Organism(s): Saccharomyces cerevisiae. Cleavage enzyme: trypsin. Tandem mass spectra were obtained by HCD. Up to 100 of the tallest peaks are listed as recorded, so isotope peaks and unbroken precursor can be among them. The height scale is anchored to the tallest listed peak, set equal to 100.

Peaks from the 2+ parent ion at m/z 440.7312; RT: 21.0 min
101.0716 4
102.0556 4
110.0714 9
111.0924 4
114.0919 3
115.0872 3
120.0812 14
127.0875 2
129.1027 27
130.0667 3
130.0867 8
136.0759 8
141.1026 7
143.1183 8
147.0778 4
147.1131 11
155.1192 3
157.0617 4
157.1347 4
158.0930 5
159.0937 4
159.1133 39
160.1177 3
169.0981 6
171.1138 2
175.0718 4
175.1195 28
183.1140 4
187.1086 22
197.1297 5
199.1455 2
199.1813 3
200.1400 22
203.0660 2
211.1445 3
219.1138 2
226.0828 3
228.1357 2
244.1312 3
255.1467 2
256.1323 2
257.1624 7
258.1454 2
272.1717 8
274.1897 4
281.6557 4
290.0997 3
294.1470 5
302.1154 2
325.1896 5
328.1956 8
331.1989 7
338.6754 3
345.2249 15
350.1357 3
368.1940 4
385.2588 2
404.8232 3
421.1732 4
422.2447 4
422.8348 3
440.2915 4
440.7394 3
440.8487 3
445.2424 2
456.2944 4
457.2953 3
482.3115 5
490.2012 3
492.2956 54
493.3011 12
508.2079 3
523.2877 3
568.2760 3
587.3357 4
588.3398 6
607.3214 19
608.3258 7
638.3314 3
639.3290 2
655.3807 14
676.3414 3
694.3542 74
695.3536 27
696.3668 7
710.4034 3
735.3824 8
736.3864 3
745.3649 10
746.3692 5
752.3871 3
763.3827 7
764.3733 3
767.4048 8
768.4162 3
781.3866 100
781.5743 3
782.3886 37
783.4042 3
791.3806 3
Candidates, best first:
1) VSSDFAVR | almost certain, 99%
Modified residues: none
Calculated monoisotopic mass: 879.4450 Da
Precursor mass error: +3.2 ppm
Explained intensity: 62%
Bond coverage: 7 of 7
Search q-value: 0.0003
Protein match: Small ribosomal subunit protein uS7m (RSM7, P47150)
Taxon: Saccharomyces cerevisiae
Fragment ions: 120.0812 -> imm. F, 143.1183 -> internal AV-CO, 147.0778 -> internal SS-CO, 157.0617 -> internal SS-H2O, 158.0930 -> y(1)-NH3, 159.1133 -> a(2), 160.1177 -> a(2) 13C, 169.0981 -> b(2)-H2O, 171.1138 -> internal AV, 175.0718 -> internal SS, 175.1195 -> y(1), 187.1086 -> b(2), 203.0660 -> internal SD, 219.1138 -> internal FA, 256.1323 -> b(3)-H2O, 257.1624 -> y(2)-NH3, 274.1897 -> y(2), 290.0997 -> internal SSD, 328.1956 -> y(3)-NH3, 338.6754 -> y(6)-H2O++, 345.2249 -> y(3), 350.1357 -> internal SDF, 421.1732 -> internal SDFA, 492.2956 -> y(4), 493.3011 -> y(4) 13C, 607.3214 -> y(5), 608.3258 -> y(5) 13C, 676.3414 -> y(6)-H2O, 694.3542 -> y(6), 695.3536 -> y(6) 13C, 763.3827 -> y(7)-H2O, 781.3866 -> y(7), 782.3886 -> y(7) 13C